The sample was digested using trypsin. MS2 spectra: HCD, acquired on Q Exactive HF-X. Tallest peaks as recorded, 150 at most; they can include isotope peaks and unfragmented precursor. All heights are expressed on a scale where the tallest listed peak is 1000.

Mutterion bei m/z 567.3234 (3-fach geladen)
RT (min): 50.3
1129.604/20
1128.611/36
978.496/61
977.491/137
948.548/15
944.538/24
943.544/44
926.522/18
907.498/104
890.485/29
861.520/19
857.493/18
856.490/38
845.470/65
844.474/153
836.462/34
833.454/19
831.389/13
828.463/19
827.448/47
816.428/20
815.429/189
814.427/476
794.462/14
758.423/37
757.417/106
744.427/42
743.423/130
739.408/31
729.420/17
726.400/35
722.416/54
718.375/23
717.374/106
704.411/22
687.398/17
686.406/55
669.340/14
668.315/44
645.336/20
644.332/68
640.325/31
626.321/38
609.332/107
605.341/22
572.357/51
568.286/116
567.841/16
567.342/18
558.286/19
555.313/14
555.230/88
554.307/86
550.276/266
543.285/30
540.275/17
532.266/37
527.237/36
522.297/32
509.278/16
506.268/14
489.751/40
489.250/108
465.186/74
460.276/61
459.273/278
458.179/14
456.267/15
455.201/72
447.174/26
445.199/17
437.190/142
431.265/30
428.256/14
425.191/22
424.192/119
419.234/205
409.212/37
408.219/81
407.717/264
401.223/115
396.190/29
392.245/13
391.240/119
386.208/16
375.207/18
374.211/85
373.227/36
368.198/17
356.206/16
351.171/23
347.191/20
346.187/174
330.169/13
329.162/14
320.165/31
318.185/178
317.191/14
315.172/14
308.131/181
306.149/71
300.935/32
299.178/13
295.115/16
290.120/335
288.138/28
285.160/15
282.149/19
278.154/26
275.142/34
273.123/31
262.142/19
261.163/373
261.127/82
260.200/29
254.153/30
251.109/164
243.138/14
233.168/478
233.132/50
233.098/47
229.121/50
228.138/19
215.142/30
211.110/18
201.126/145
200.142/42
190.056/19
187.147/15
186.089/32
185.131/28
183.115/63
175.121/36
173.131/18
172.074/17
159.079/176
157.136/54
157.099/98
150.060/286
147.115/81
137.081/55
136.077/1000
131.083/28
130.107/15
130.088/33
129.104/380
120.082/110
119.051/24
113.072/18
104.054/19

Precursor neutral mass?
Multiplying (m/z − 1.00728) by 3 gives a neutral mass of 1698.948 Da.

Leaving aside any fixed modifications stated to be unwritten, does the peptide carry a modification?
None.

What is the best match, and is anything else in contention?
AKDIDTIVTGNILGNR
Certainty: 0.99
Alternative assignments: nothing close

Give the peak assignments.
175.121: y1
183.115: b2-NH3
200.142: b2
315.172: b3
329.162: y3-NH3
346.187: y3
347.191: y3 13C
428.256: b4
459.273: y4
460.276: y4 13C
543.285: b5
572.357: y5
626.321: b6-H2O
644.332: b6
645.336: b6 13C
686.406: y6
726.400: y7-NH3
729.420: a7
739.408: b7-H2O
743.423: y7
744.427: y7 13C
757.417: b7
758.423: b7 13C
827.448: y8-NH3
844.474: y8
845.470: y8 13C
856.490: b8
857.493: b8 13C
926.522: y9-NH3
943.544: y9
1128.611: b11

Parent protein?
Probable nitronate monooxygenase (KII88_02130, A0AB35FXT4, Leuconostoc gelidum), residues 217 to 232; it is shared, with other genes numbering 1.

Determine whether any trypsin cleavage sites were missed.
1 missed: after K2.

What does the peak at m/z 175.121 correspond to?
The peak at m/z 175.121 belongs to y1, i.e. the last residue (R), charge 1+.